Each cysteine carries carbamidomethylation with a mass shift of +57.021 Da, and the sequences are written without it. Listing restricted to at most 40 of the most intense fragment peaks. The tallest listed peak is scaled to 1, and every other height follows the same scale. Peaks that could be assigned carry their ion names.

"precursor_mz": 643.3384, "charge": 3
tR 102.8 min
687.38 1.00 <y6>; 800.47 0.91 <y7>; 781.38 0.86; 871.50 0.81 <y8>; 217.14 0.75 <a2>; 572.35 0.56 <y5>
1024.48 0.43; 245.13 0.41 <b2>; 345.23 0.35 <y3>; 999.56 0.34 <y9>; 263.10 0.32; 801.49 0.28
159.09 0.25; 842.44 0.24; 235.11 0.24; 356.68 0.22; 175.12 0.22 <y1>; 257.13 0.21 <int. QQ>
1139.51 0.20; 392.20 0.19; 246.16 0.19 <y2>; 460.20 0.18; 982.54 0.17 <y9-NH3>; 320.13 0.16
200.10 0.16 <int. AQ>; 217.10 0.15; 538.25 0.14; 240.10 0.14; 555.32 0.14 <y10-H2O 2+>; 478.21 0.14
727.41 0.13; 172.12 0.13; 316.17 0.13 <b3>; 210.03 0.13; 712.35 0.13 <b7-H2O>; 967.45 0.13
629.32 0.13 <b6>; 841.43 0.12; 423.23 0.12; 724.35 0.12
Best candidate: MLAGQQTAQQALDNIVAR - 99%
Modifications: none
Theoretical neutral mass: 1926.9945 Da
Cleavages seen: 11 of 17
Precursor neutral mass: 1926.993 Da

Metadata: Digest: trypsin. Spectra from Q Exactive.